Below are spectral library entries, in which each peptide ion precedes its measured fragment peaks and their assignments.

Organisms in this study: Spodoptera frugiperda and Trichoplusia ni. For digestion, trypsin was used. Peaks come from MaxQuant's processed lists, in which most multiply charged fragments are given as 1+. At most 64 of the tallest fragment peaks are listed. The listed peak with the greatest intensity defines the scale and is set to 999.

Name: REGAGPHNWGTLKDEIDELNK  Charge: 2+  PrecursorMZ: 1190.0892
124.919	22	?
129.102	22	y1-H2O
134.046	25	?
147.422	50	?
163.017	32	?
261.157	46	y2
374.241	42	y3
409.231	36	?
503.283	50	y4
531.234	35	?
618.311	127	y5
705.204	30	?
705.338	194	b7
722.366	44	?
731.385	38	y6
760.890	42	?
811.392	38	?
819.388	168	b8
824.902	42	b15++
860.438	124	y7
930.933	34	?
975.465	68	y8
977.468	38	a9
1005.458	151	b9
1046.530	51	?
1060.026	56	b19++
1117.060	113	?
1118.519	50	?
1126.548	47	?
1173.577	53	?
1248.621	47	a12
1276.617	40	b12
1294.616	41	?
1405.694	52	?
1519.716	54	?
1520.746	141	?
1649.794	41	?
1876.895	382	b17
1878.883	46	?
1969.028	40	?
1990.344	59	?
2005.938	436	b18
2120.024	235	?
2234.074	360	?
2362.167	999	?
Confidence in the match: 0.99